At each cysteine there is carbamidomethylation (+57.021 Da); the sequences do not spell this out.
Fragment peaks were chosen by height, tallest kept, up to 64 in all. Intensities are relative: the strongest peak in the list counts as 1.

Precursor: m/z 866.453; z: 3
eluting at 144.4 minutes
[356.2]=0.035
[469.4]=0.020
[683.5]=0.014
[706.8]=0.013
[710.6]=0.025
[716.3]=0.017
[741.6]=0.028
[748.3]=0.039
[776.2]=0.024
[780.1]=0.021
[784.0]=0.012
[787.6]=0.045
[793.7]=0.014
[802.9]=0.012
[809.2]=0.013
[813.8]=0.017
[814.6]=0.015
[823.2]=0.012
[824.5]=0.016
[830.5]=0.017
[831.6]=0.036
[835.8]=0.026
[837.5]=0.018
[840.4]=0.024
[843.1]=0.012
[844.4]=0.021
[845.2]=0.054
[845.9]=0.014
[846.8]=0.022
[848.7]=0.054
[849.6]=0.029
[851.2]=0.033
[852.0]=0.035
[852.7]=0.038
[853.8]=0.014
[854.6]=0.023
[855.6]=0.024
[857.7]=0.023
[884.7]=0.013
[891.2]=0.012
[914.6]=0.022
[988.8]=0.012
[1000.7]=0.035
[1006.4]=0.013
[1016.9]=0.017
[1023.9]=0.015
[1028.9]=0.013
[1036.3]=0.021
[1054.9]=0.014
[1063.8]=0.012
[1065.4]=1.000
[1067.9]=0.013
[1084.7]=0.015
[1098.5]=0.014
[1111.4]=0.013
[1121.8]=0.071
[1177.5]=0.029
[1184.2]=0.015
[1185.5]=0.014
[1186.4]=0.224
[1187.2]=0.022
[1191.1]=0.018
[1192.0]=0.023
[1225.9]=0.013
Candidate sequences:
- LIEIPGFSCVKPEGAFYLFPNAK [0.90]
Modifications: only the fixed ones
Monoisotopic mass: 2596.3400 Da
Explained intensity: 57%
Backbone bonds with an ion: 7 of 22
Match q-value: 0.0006
From protein: Aspartate aminotransferase (aspB, P53001)
Residues: 307-329
Protein's organism: Bacillus subtilis
Order not fixed by the main ion series: P5-F7, C9-V10, K11-F16, Y17-K23
Peak assignments: 1065.4 is y19^2 | 1186.4 is y21^2 | 1121.8 is y20^2 | 852.7 is y7 | 356.2 is b3 | 741.6 is y13^2 | 857.7 is b8 | 914.6 is y16^2 | 469.4 is b4 | 853.8 is y7 iso1

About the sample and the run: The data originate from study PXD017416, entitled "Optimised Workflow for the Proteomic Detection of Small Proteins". Biological source: Bacillus subtilis subsp. subtilis str. 168. Recorded for this sample: strain: 168 trp+; material: cells; extract: Lys-C digest; method: LTQ Orbitrap Elite, CID. Fragmentation was done with CID. The fragment scans are low resolution (about ±0.5 m/z).